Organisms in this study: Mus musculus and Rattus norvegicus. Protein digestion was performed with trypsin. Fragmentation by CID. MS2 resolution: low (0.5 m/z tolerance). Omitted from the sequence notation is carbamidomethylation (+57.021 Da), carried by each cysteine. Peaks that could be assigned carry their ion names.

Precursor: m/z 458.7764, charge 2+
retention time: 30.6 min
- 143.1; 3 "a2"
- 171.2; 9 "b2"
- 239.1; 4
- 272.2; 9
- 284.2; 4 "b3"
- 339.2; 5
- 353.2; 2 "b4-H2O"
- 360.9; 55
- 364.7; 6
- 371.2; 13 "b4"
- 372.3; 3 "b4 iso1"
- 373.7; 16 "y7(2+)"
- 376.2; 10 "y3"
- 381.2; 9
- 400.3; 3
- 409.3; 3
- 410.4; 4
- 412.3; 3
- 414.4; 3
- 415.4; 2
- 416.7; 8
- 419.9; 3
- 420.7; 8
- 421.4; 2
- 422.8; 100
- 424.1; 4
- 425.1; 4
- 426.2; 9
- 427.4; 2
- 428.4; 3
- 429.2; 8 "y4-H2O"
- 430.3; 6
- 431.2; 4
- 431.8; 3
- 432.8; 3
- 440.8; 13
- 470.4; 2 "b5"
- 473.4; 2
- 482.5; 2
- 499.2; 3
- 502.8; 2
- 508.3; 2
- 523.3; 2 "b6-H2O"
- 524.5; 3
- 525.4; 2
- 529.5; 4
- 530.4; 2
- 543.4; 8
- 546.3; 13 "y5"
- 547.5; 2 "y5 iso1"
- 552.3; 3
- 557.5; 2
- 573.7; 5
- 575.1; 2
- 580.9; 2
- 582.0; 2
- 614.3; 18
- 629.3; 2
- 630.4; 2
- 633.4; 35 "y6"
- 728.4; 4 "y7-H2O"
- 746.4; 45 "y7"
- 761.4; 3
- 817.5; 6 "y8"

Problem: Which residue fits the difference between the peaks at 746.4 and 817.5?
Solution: That is a gap of 71.1, so it matches alanine (A) (residue mass 71.0).

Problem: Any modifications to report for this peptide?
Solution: No, none to report.

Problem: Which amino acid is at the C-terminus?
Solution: K, that is, lysine.

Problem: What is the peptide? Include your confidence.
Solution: VALSVATQK
Confidence: high

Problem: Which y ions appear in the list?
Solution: y3, y5, y6, y7 and y8.